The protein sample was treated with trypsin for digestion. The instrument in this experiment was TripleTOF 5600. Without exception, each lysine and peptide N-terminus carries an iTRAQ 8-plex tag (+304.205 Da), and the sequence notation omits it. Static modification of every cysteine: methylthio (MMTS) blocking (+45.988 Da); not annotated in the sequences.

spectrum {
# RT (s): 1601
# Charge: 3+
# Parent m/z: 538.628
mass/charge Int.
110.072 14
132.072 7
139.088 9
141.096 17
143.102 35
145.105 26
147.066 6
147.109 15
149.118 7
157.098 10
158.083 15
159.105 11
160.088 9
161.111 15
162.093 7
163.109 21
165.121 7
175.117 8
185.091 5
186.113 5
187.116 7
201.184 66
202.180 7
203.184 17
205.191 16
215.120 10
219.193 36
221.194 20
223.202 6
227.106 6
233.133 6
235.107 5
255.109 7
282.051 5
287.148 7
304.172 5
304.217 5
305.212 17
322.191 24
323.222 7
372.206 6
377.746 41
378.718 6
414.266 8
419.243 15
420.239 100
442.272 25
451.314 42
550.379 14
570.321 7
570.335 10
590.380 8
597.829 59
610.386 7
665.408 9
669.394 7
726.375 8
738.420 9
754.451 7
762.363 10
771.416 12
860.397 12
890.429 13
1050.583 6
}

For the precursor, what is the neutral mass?
By the relation M = (m/z − 1.00728) × 3, M is 1612.862 Da.

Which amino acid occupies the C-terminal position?
It is lysine (K).

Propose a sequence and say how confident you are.
DPNNDFRK
Estimated probability: 85%
Could also be: nothing close

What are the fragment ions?
b1 = 420.239, y7++ = 597.829, y1 = 451.314, y3++ = 377.746, whole tag = 305.212, b5 = 860.397, y2++ = 304.217

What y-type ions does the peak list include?
y1, y2, y3 and y7.